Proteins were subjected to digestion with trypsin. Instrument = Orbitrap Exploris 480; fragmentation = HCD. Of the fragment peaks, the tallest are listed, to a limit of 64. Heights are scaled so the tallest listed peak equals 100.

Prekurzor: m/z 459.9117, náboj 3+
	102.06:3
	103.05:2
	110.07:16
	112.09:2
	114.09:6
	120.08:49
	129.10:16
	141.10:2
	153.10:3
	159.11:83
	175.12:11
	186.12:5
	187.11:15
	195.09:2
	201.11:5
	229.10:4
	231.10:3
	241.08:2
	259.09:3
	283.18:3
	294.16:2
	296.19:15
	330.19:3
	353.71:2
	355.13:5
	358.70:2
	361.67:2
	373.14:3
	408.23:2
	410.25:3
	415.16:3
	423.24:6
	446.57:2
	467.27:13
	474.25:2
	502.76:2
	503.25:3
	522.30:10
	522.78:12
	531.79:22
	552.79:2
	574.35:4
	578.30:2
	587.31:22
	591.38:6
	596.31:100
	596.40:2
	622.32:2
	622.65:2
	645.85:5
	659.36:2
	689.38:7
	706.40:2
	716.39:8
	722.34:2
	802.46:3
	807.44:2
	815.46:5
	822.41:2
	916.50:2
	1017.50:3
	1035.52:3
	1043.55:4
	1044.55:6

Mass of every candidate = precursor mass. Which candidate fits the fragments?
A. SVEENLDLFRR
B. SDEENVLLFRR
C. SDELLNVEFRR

Select A (SVEENLDLFRR).

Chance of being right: 99%
Fragment assignments:
- Imm-E, 102.06
- Imm-R-NH3, 112.09
- Imm-F, 120.08
- a2, 159.11
- y1, 175.12
- b2, 187.11
- EE-CO internal, 231.10
- EE-H2O internal, 241.08
- EE internal, 259.09
- y4²⁺, 296.19
- y5²⁺, 353.71
- EEN-H2O internal, 355.13
- EEN internal, 373.14
- y6²⁺, 410.25
- y7²⁺, 467.27
- y8-H2O²⁺, 522.78
- y8²⁺, 531.79
- y4-NH3, 574.35
- y9-H2O²⁺, 587.31
- y4, 591.38
- y9²⁺, 596.31
- y10²⁺, 645.85
- y5-NH3, 689.38
- y5, 706.40
- y6-NH3, 802.46
- y7-NH3, 916.50
Likely also present: FPGKPMADIHGVPMVGHVTFR, charge 5, m/z 459.44; its peaks: y3 423.24, y5 659.36, y6 716.39, y7 815.46, y9 1043.55